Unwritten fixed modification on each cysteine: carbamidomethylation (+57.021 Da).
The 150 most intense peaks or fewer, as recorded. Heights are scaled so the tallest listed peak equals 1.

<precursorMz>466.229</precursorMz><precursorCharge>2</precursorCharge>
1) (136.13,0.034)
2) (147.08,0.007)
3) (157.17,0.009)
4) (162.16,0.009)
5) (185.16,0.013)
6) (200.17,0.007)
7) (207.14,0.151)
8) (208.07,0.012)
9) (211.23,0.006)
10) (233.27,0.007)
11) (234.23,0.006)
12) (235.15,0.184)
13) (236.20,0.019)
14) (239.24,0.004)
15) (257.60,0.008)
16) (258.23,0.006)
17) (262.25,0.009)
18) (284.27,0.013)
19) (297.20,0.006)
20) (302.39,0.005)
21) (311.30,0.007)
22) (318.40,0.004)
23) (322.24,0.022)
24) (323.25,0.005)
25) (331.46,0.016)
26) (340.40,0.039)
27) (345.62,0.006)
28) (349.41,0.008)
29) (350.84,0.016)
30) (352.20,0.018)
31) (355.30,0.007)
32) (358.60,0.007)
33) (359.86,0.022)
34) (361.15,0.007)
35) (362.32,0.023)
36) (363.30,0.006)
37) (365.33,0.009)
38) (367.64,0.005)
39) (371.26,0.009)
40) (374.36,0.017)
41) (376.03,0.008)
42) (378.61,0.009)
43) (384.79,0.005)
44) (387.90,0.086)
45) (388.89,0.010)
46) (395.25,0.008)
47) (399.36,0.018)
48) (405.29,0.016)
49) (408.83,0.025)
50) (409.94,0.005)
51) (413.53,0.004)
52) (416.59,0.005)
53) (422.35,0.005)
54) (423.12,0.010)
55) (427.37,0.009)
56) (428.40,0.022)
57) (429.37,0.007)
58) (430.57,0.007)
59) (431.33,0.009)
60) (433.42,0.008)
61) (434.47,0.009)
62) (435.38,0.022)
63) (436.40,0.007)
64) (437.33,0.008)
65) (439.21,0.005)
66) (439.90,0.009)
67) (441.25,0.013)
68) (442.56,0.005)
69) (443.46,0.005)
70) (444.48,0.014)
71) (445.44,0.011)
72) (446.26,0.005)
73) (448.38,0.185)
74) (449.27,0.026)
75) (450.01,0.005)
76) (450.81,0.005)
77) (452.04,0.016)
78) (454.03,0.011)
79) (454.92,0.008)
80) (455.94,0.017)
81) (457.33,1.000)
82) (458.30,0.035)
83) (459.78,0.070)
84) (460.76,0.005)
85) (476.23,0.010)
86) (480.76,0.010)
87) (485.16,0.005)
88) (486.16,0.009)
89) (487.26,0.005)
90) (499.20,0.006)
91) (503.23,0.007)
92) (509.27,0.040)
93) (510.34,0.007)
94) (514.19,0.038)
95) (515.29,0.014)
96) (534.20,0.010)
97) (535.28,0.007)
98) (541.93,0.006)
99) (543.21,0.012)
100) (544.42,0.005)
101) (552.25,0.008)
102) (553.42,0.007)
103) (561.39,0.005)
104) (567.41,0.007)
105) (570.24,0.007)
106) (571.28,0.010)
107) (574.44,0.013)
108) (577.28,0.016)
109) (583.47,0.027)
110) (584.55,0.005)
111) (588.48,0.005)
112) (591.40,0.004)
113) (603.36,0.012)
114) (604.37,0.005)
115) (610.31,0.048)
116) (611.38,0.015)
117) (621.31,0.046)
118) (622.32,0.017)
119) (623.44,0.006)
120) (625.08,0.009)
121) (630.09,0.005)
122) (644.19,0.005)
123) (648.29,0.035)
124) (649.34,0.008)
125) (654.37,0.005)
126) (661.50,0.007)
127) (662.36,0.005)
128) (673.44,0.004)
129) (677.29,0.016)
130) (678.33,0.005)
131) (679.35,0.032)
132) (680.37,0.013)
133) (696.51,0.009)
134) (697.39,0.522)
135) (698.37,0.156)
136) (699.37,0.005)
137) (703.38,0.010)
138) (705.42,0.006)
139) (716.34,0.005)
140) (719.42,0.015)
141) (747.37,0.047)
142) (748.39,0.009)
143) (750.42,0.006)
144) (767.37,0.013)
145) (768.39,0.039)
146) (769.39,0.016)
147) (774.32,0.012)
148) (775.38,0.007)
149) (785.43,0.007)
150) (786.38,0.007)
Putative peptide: YASTFSQK (0.99)
Mods: none | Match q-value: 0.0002 | Precursor neutral mass: 930.443 Da
Interpreted peaks: a2 = 207.14; b2 = 235.15; b3 = 322.24; y3 = 362.32; y3 isotope = 363.30; precursor-H2O 2+ = 457.33; y4 = 509.27; y4 isotope = 510.34; y5 = 610.31; y5 isotope = 611.38; y6-H2O = 679.35; y6-H2O isotope = 680.37; y6 = 697.39; y6 isotope = 698.37

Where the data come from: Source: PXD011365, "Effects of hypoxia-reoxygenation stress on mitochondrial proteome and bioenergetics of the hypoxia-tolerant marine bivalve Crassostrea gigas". Taxonomy: Magallana gigas. Sample details: material: gill mitochondria; extract: phosphoprotein-enriched mitochondrial proteins. Protease for the digest: trypsin. Fragment m/z values are accurate only to about 0.5.